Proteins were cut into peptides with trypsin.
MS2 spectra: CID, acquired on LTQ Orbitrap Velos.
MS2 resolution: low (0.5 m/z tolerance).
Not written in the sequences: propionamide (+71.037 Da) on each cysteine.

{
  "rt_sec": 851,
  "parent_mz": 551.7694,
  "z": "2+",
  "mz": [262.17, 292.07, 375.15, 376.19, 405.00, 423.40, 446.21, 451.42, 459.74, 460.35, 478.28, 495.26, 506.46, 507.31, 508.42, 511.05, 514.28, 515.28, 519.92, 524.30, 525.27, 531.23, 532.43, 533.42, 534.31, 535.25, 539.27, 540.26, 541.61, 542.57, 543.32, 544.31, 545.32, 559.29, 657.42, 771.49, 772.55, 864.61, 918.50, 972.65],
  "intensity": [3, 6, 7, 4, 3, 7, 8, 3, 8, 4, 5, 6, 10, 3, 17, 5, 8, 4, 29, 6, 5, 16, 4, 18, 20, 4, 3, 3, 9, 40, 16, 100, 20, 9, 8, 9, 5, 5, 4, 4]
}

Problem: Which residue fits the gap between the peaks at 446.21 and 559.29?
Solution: Difference 113.08, in line with leucine or isoleucine (L/I) (residue mass 113.08).

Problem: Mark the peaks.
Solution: {"y2": 262.17, "y4": 376.19, "y6": 544.31, "y7": 657.42, "y8": 771.49, "y9": 918.50, "y9^2+": 459.74, "y10^2+": 508.42, "b4": 446.21, "b5": 559.29, "a5": 531.23, "parent-H2O^2+": 542.57, "y6 isotope": 545.32, "y8 isotope": 772.55}

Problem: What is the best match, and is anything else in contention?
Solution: SPM[+15.9949]NIPAGGSR
P(correct): 0.99

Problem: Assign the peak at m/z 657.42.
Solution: The peak at m/z 657.42 comes from y7, that is, the last 7 residues (IPAGGSR), charge 1+.